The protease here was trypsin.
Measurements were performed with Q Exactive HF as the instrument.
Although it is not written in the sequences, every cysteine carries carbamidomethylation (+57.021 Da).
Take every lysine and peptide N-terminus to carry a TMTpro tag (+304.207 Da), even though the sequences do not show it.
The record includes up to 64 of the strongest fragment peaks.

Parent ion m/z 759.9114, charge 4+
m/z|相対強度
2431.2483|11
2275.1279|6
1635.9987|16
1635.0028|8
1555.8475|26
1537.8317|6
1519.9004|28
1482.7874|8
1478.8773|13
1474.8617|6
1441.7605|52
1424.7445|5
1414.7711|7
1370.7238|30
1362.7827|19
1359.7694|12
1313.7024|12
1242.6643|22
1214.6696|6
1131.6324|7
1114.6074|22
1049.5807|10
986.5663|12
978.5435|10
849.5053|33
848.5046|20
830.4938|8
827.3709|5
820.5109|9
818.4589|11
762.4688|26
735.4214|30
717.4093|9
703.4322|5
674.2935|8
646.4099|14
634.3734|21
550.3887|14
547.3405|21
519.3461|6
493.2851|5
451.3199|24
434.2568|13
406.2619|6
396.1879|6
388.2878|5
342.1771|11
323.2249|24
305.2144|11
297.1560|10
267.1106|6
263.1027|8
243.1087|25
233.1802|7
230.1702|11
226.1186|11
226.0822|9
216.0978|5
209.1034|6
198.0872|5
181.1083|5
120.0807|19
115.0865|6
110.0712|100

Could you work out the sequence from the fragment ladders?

Charge 4+ and m/z 759.9114 put the neutral mass of the precursor at 3035.616 Da.

Stepping through the y ions from the C-terminus, beginning from water plus a proton (19.018):
y1 451.3199: +432.3021 = K(+304.21)
y2 550.3887: +99.0688 = V
y4 762.4688: +212.0801 = possibly D + P (order not shown)
y5 849.5053: +87.0365 = S
y6 978.5435: +129.0382 = E
y7 1049.5807: +71.0372 = A
y ion 1482.7874: +433.2067 = an unassigned stretch
From the end of the y ladder to the whole peptide (MH+): 1553.84 = an unassigned stretch

b ladder from the N-terminus, baseline proton = 1.007:
b1 406.2619: +405.2546 = T with the terminal +304.21
b2 519.3461: +113.0842 = L/I
b3 634.3734: +115.0273 = D
b4 735.4214: +101.0480 = T
b5 848.5046: +113.0832 = L/I
b7 1114.6074: +266.1028 = possibly E + H (order not shown)
b8 1242.6643: +128.0569 = Q
b9 1313.7024: +71.0381 = A
b10 1370.7238: +57.0214 = G
b11 1441.7605: +71.0367 = A

Between the cleavages of b 1441.7605 and y 1482.7874, by the precursor mass: 113.08 = L/I

Reading, N- to C-terminus: TLDTL[266.1028]QAGAL[433.2067]AES[212.0801]VK (unresolved stretches are given as masses). L is written for L/I.

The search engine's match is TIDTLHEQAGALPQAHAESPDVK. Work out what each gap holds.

266.1028: HE, 266.102 by calculation
433.2067: PQAH, 433.207 by calculation
212.0801: PD, 212.080 by calculation
Total: 3035.617 Da calculated, 3035.616 Da from the precursor.

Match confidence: 99%
Identified fragments:
110.07 imm(H)
1441.76 b11
849.51 y5
735.42 b4
1370.72 b10
762.47 y4
451.32 y1
1114.61 b7
1242.66 b8
634.37 b3
848.50 b5
550.39 y2
1313.70 b9
305.21 intact tag
226.12 internal PQ
978.54 y6
1049.58 y7
297.16 internal PQA
820.51 a5
717.41 b4-H2O
830.49 b5-H2O
1482.79 y11
1537.83 b12-NH3
209.10 internal AH
519.35 b2
1214.67 a8
406.26 b1
267.11 internal HE
181.11 internal AH-CO
1424.74 b11-NH3
493.29 b6^2+